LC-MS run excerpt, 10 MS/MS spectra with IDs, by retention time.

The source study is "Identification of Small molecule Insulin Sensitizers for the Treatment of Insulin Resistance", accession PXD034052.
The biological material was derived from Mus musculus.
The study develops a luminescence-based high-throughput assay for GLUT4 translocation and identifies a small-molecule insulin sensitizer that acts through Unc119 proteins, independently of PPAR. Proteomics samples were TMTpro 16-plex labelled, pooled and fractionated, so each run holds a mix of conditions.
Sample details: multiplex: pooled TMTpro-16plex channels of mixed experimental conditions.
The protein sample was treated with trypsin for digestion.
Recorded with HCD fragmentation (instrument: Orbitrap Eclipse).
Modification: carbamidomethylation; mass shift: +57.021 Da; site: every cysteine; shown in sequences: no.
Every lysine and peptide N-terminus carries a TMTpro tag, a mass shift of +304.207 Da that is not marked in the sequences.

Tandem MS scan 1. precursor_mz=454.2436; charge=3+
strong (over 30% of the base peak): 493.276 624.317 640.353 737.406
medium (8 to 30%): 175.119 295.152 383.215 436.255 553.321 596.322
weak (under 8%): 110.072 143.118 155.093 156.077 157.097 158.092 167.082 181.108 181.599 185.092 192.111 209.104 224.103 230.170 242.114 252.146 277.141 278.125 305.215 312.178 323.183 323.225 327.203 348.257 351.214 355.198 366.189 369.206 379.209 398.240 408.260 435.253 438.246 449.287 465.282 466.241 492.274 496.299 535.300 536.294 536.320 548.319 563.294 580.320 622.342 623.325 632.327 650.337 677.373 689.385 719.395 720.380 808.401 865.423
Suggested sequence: MGMPSGLAHR
How sure: very high, 99%
Annotated peaks: 493.276 is b2, 640.353 is y6, 624.317 is b3, 737.406 is y7, 553.321 is y5, 436.255 is b1, 596.322 is a3, 175.119 is y1, 383.215 is y3, 295.152 is y2-NH3, 110.072 is H immonium, 408.260 is a1, 157.097 is int PS-CO, 305.215 is cleaved tag, 312.178 is y2, 719.395 is y7-H2O, 623.325 is y6-NH3, 209.104 is int AH, 366.189 is y3-NH3, 496.299 is y4, 622.342 is y6-H2O, 369.206 is y7++, 465.282 is a2, 720.380 is y7-NH3, 224.103 is int PSG-H2O, 536.294 is y5-NH3, 242.114 is int PSG, 563.294 is int PSGLAH, 158.092 is y1-NH3, 185.092 is int PS, 865.423 is b6, 167.082 is int PS-H2O, 192.111 is y3++, 355.198 is int PSGL, 379.209 is int GLAH, 181.108 is int AH-CO, 808.401 is b5

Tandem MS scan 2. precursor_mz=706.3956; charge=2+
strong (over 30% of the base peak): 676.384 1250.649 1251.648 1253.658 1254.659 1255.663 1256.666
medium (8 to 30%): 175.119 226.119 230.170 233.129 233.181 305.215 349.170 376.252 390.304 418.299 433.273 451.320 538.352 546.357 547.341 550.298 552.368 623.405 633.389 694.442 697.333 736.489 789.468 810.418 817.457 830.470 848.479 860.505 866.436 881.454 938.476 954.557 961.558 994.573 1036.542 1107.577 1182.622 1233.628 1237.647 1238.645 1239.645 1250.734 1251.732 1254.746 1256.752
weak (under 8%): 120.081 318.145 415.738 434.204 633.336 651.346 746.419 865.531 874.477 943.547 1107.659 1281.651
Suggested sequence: AGLSQSLFER
How sure: very high, 99%
Annotated peaks: 175.119 is y1, 1036.542 is y9, 305.215 is cleaved tag, 961.558 is b7, 848.479 is b6, 546.357 is b3, 376.252 is b1, 866.436 is y7, 633.389 is b4, 830.470 is b6-H2O, 433.273 is b2, 434.204 is y3-NH3, 633.336 is y5-H2O, 120.081 is F immonium, 943.547 is b7-H2O, 651.346 is y5
Likely co-fragmented peptide: MNM(ox)LAGPQPYGVSK (3+, m/z 706.39): 451.320 is y1, 538.352 is y2, 550.298 is b2, 694.442 is y4, 697.333 is b3, 810.418 is b4, 881.454 is b5, 938.476 is b6, 954.557 is y6

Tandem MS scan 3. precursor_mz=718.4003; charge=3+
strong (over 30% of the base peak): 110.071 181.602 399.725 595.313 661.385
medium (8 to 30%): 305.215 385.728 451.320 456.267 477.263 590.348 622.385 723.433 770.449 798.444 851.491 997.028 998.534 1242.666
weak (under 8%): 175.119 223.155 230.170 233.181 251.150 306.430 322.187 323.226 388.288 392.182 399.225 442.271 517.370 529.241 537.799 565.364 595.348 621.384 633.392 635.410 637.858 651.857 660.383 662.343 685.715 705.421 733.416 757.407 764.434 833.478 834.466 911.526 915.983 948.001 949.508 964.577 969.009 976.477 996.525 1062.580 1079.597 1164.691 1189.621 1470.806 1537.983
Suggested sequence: GDIAHIYDIQTGNK
How sure: very high, 99%
Annotated peaks: 661.385 is b4, 399.725 is b5++, 595.313 is b8++, 110.071 is H immonium, 590.348 is b3, 622.385 is y3, 723.433 is y4, 477.263 is b2, 798.444 is b5, 451.320 is y1, 456.267 is b6++, 770.449 is a5, 1242.666 is y8, 305.215 is cleaved tag, 851.491 is y5, 565.364 is y2, 537.799 is b7++, 1079.597 is y7, 529.241 is int HIYD, 834.466 is y5-NH3, 392.182 is int IYD, 964.577 is y6, 833.478 is y5-H2O, 322.187 is int IAH, 651.857 is b9++, 1189.621 is b8, 705.421 is y4-H2O, 633.392 is a4, 911.526 is b6, 223.155 is int HI-CO, 251.150 is int HI, 757.407 is b11-H2O++, 1062.580 is y7-NH3

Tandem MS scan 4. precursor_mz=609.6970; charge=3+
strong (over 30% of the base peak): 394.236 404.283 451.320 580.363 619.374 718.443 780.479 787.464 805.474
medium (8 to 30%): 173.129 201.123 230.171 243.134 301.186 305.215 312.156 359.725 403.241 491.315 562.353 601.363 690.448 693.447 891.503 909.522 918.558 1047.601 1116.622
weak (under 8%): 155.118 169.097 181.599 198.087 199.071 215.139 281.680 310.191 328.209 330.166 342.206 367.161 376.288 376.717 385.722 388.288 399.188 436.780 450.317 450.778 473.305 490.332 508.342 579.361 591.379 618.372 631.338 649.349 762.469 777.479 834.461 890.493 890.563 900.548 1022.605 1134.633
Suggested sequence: VSQVSLESLEK
How sure: very high, 99%
Annotated peaks: 580.363 is y2, 619.374 is b3, 787.464 is b5-H2O, 451.320 is y1, 805.474 is b5, 718.443 is b4, 780.479 is y4, 404.283 is b1, 693.447 is y3, 173.129 is int SL-CO, 1116.622 is b8-H2O, 491.315 is b2, 562.353 is y2-H2O, 909.522 is y5, 201.123 is int SL, 601.363 is b3-H2O, 918.558 is b6, 891.503 is y5-H2O, 312.156 is int SLE-H2O, 305.215 is cleaved tag, 243.134 is int LE, 1047.601 is b7, 690.448 is a4, 900.548 is b6-H2O, 591.379 is a3, 473.305 is b2-H2O, 330.166 is int SLE, 376.288 is a1, 762.469 is y4-H2O, 1134.633 is b8, 777.479 is a5, 215.139 is int LE-CO, 1022.605 is y6, 281.680 is y2-H2O++, 890.563 is a6

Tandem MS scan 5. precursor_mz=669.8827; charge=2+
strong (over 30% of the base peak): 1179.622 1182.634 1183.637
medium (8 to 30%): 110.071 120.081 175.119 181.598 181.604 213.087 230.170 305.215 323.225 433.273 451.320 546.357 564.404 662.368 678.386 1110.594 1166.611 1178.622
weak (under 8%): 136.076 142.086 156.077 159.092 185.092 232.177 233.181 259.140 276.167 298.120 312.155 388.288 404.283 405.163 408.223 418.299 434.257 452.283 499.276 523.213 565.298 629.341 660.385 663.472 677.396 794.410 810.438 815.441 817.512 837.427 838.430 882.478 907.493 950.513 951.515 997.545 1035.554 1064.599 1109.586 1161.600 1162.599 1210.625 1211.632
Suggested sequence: QLMCLLTR
How sure: high, 90%
Annotated peaks: 175.119 is y1, 305.215 is cleaved tag, 433.273 is b1, 662.368 is y5, 546.357 is b2, 837.427 is b4, 677.396 is b3, 259.140 is y2-NH3, 950.513 is b5, 276.167 is y2

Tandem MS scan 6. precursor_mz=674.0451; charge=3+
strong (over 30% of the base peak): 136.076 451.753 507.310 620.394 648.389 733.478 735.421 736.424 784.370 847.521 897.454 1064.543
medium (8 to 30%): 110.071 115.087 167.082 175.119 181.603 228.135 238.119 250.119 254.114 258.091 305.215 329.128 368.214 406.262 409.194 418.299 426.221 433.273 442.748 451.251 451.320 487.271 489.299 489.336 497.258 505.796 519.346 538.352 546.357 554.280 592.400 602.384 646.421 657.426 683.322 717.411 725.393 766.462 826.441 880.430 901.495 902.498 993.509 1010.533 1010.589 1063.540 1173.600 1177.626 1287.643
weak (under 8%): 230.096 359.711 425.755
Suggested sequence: TTLLNYILTEQHNR
How sure: very high, 99%
Annotated peaks: 620.394 is b3, 847.521 is b5, 897.454 is y7, 136.076 is Y immonium, 784.370 is y6, 733.478 is b4, 507.310 is b2, 1010.533 is y8, 683.322 is y5, 1010.589 is b6, 554.280 is y4, 993.509 is y8-NH3, 426.221 is y3, 305.215 is cleaved tag, 228.135 is int LN, 592.400 is a3, 497.258 is y8-NH3++, 1173.600 is y9, 1287.643 is y10, 406.262 is b1, 489.299 is b2-H2O, 409.194 is y3-NH3, 880.430 is y7-NH3, 602.384 is b3-H2O, 110.071 is H immonium, 175.119 is y1

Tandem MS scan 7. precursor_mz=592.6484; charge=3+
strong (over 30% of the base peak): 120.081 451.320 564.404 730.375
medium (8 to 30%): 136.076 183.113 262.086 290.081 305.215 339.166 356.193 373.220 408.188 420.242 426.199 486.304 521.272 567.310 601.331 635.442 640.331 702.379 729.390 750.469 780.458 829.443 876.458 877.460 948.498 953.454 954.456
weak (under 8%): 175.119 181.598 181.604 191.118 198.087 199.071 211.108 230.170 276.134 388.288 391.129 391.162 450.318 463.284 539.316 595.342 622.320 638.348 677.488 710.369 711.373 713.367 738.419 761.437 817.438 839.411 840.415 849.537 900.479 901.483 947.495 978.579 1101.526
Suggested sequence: DFYVAFQDLPTR
How sure: very high, 99%
Annotated peaks: 120.081 is F immonium, 730.375 is b3, 567.310 is b2, 136.076 is Y immonium, 486.304 is y4, 420.242 is b1, 373.220 is y3, 601.331 is y5, 829.443 is b4, 702.379 is a3, 305.215 is cleaved tag, 729.390 is y6, 356.193 is y3-NH3, 876.458 is y7, 901.483 is b5 13C, 900.479 is b5, 947.495 is y8, 175.119 is y1, 711.373 is y6-H2O, 391.162 is int FQD, 539.316 is a2

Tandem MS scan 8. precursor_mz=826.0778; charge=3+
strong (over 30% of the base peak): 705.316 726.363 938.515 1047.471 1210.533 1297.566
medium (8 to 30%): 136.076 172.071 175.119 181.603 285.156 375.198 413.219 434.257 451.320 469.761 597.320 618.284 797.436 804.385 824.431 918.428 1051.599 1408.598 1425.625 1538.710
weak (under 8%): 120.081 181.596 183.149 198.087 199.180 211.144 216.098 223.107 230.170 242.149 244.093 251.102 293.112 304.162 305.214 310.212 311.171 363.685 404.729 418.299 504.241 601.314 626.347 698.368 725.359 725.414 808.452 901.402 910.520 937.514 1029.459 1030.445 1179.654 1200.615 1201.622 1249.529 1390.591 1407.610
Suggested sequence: EYEVLLQSYENVSNEAER
How sure: very high, 99%
Annotated peaks: 726.363 is b3, 938.515 is b5, 1297.566 is y11, 705.316 is y6, 1047.471 is y9, 1210.533 is y10, 918.428 is y8, 1051.599 is b6, 1425.625 is y12, 434.257 is b1, 597.320 is b2, 1408.598 is y12-NH3, 175.119 is y1, 136.076 is Y immonium, 375.198 is y3, 804.385 is y7, 618.284 is y5, 1538.710 is y13, 698.368 is a3, 223.107 is int SY-CO, 242.149 is int LQ, 198.087 is int QS-H2O, 1030.445 is y9-NH3, 910.520 is a5, 901.402 is y8-NH3, 504.241 is y4, 1029.459 is y9-H2O, 1407.610 is y12-H2O, 216.098 is int QS, 244.093 is int EN, 304.162 is y2, 305.214 is cleaved tag, 293.112 is int YE, 1179.654 is b7, 251.102 is int SY

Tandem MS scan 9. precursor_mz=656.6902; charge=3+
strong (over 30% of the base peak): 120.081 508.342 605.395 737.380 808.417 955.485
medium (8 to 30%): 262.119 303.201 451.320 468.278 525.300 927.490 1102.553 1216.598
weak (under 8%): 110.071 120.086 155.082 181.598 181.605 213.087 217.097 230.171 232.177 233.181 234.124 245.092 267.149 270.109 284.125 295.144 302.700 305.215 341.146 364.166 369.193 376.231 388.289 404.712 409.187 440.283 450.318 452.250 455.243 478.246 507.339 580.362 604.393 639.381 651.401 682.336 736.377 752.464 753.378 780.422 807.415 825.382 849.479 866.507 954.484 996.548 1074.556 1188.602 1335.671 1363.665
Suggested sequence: YGPDAFFNFPGK
How sure: very high, 99%
Annotated peaks: 605.395 is y3, 120.081 is F immonium, 808.417 is b5, 737.380 is b4, 955.485 is b6, 508.342 is y2, 303.201 is y3++, 451.320 is y1, 468.278 is b1, 525.300 is b2, 927.490 is a6, 1216.598 is b8, 262.119 is int FN, 1102.553 is b7, 752.464 is y4, 305.215 is cleaved tag, 234.124 is int FN-CO, 267.149 is int FF-CO, 780.422 is a5, 409.187 is int FFN, 270.109 is int GPD, 1074.556 is a7, 440.283 is a1, 866.507 is y5, 1188.602 is a8, 849.479 is y5-NH3, 213.087 is int PD, 996.548 is y6-NH3, 1335.671 is a9, 284.125 is int PDA, 1363.665 is b9, 155.082 is int GP, 295.144 is int FF, 341.146 is int GPDA

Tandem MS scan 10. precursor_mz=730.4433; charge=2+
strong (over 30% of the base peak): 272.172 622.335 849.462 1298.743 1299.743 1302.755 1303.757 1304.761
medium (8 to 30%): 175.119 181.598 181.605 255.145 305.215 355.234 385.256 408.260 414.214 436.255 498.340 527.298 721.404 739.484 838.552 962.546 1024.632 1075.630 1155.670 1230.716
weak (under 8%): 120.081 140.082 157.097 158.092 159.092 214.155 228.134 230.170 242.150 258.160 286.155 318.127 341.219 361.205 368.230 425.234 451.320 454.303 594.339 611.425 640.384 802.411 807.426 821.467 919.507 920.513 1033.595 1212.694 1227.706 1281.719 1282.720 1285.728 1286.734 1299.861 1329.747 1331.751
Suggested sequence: MWVQLLIPR
How sure: very high, 99%
Annotated peaks: 849.462 is b4, 272.172 is y2, 622.335 is b2, 1024.632 is y8, 436.255 is b1, 721.404 is b3, 962.546 is b5, 255.145 is y2-NH3, 414.214 is int WVQ, 175.119 is y1, 1075.630 is b6, 408.260 is a1, 739.484 is y6, 498.340 is y4, 305.215 is cleaved tag, 527.298 is int WVQL, 838.552 is y7, 355.234 is int QLL, 385.256 is y3, 341.219 is int VQL, 611.425 is y5, 159.092 is W immonium, 594.339 is a2, 454.303 is int VQLL, 158.092 is y1-NH3, 368.230 is y3-NH3, 821.467 is a4